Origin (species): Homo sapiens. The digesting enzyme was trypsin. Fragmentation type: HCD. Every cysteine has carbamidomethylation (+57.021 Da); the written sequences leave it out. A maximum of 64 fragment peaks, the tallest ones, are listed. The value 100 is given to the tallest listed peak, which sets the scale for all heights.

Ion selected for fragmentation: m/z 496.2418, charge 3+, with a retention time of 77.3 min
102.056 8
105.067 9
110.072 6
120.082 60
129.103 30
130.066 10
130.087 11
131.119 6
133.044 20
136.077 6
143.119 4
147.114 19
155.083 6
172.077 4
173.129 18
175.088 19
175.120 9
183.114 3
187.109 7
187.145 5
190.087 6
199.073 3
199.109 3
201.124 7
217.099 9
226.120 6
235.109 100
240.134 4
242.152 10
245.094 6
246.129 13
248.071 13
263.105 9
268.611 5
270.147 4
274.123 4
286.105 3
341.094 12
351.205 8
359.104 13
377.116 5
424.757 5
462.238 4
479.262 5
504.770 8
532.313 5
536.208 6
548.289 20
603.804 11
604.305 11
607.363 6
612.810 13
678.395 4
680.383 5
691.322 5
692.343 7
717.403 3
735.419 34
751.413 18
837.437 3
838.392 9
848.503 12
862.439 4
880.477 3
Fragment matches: 147.11: y1 +K; 351.21: y3 +GF; 479.26: y4 +Q; 240.13: y4 2+; 607.36: y5 +K; 678.40: y6 +A; 735.42: y7 +G; 848.50: y8 +L; 424.76: y8 2+; 504.77: y9 2+ +C; 548.29: y10 2+ +S; 612.81: y11 2+ +E; 263.11: b2 +DF; 129.10: y1-H2O; 130.09: y1-NH3; 462.24: y4-NH3; 603.80: y11-H2O 2+; 604.31: y11-NH3 2+; 245.09: b2-H2O; 235.11: a2; 242.15: LGA internal; 246.13: CL-CO internal; 248.07: SC internal; 274.12: CL internal; 359.10: ESC-H2O internal; 377.12: ESC internal; 102.06: immonium E; 120.08: immonium F; 133.04: immonium C(cam)
Proposed peptides:
  DFESCLGAKQGFK - 99%
Molecular formula: C65H99N17O21S
Theoretical neutral mass: 1485.6922 Da
Intensity explained: 66%
Cleavages seen: 10 of 12
Source protein: Cytoplasmic aconitate hydratase (ACO1, P21399)
Protein's organism: Homo sapiens